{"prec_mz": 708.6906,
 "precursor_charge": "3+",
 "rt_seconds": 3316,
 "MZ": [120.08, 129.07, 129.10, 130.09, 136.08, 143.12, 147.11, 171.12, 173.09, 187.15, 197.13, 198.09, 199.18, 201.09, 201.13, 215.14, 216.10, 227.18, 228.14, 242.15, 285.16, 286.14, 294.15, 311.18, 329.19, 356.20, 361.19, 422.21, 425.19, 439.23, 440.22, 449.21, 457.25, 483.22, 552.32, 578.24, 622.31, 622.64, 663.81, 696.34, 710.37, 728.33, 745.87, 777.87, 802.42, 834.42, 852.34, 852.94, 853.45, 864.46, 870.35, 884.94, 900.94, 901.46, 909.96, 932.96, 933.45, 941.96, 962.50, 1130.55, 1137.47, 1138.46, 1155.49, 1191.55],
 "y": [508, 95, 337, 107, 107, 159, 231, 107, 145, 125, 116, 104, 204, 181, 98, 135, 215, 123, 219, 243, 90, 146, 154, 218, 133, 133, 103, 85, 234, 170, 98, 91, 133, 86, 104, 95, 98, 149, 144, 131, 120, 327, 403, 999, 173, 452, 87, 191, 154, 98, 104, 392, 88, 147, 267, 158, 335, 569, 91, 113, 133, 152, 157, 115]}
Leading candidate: AGINTIVELTDRTEADMM(+15.99)K (confidence 0.90); AGINTIVELTDRTEADM(+15.99)MK (confidence 0.05)
Modifications: oxidation on M18
Monoisotopic mass: 2123.0239 Da
Bonds covered: 10 of 18
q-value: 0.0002
Protein: DNA-directed RNA polymerase subunit alpha (rpoA, A0AB35G077)
Location: 269-287
Taxon: Leuconostoc gelidum
Observed mass: 2123.050 Da
Residues whose order the peaks leave open: A1-G2, L9-D16
Marked peaks for the leading candidate: 129.07 (b2) | 129.10 (y1-H2O) | 130.09 (y1-NH3) | 147.11 (y1) | 242.15 (b3) | 285.16 (GIN internal) | 294.15 (y2) | 311.18 (INT-H2O internal) | 329.19 (INT internal) | 356.20 (b4) | 361.19 (y3-CH4SO) | 425.19 (y3) | 439.23 (b5-H2O) | 440.22 (b5-NH3) | 457.25 (b5) | 552.32 (b6-H2O) | 663.81 (y11^2) | 696.34 (y12-CH4SO^2) | 728.33 (y12^2) | 745.87 (y13-CH4SO^2) | 777.87 (y13^2) | 802.42 (y14-CH4SO^2) | 834.42 (y14^2) | 852.94 (y15-CH4SO^2) | 884.94 (y15^2) | 909.96 (y16-CH4SO^2) | 932.96 (y16-H2O^2) | 933.45 (y16-NH3^2) | 941.96 (y16^2)

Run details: Protease for the digest: trypsin. Fragmentation by HCD; spectra measured on Q Exactive HF-X.